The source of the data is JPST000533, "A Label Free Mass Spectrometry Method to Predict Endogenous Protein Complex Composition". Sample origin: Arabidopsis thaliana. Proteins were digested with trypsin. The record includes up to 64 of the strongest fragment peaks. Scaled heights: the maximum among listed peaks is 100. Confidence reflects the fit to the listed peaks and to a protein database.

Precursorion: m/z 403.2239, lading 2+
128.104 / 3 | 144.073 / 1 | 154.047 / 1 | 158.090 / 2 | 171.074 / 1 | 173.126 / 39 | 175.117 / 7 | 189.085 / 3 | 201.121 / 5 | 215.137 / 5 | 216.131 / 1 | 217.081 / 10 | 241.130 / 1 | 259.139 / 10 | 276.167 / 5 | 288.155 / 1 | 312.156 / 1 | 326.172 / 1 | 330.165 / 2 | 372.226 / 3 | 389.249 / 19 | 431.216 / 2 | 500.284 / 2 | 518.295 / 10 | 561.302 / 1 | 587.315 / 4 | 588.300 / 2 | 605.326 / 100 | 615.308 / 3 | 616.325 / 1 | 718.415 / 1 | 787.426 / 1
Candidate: SLSEITR
Probability correct: 50%
Could also be: SISEITR (50%)
I/L variants: identical fragment masses.
Observed mass: 804.433 Da
Ions assigned (top candidate): 158.090 [y(1)-NH3+], 173.126 [a(2)+], 175.117 [y(1)+], 201.121 [b(2)+], 215.137 [int(IT)], 217.081 [int(SE)], 259.139 [y(2)-NH3+], 276.167 [y(2)+], 288.155 [b(3)+], 312.156 [int(LSE-H2O)], 330.165 [int(LSE)], 372.226 [y(3)-NH3+], 389.249 [y(3)+], 431.216 [int(SEIT)], 500.284 [y(4)-H2O+], 518.295 [y(4)+], 587.315 [y(5)-H2O+], 588.300 [y(5)-NH3+], 605.326 [y(5)+], 718.415 [y(6)+]